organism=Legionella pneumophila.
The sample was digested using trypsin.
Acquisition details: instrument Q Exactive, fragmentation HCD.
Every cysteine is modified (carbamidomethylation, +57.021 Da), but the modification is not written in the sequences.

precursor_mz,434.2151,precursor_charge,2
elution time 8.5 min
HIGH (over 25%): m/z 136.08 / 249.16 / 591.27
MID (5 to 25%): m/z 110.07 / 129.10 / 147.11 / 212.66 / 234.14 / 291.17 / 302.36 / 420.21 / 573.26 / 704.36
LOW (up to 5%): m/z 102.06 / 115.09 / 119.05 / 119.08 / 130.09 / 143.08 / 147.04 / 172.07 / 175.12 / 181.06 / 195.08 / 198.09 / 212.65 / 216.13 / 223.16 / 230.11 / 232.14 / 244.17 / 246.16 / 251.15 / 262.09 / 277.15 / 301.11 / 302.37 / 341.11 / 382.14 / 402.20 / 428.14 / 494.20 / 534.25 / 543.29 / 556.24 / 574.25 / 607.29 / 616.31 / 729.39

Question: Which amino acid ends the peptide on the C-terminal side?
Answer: Lysine [K].

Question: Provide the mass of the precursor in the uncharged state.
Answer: Computed: 866.416 Da. Method: (m/z − 1.00728) × 2.

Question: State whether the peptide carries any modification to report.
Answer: The answer is no.

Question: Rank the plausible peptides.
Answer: YIGNEGSK
Estimated confidence: 99%

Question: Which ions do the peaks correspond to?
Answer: 147.11 = y_1; 234.14 = y_2; 291.17 = y_3; 420.21 = y_4; 534.25 = y_5; 591.27 = y_6; 704.36 = y_7; 277.15 = b_2; 129.10 = y_1-H2O; 130.09 = y_1-NH3; 216.13 = y_2-H2O; 402.20 = y_4-H2O; 573.26 = y_6-H2O; 574.25 = y_6-NH3; 249.16 = a_2; 172.07 = int(GN); 301.11 = int(GNE); 102.06 = E immonium; 136.08 = Y immonium

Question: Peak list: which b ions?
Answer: b2.

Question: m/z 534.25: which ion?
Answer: m/z 534.25 = y_5; the last 5 residues (NEGSK), charge 1+.

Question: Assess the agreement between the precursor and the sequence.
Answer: The calculated value is m/z 434.2140, and the resulting error is +2.6 ppm.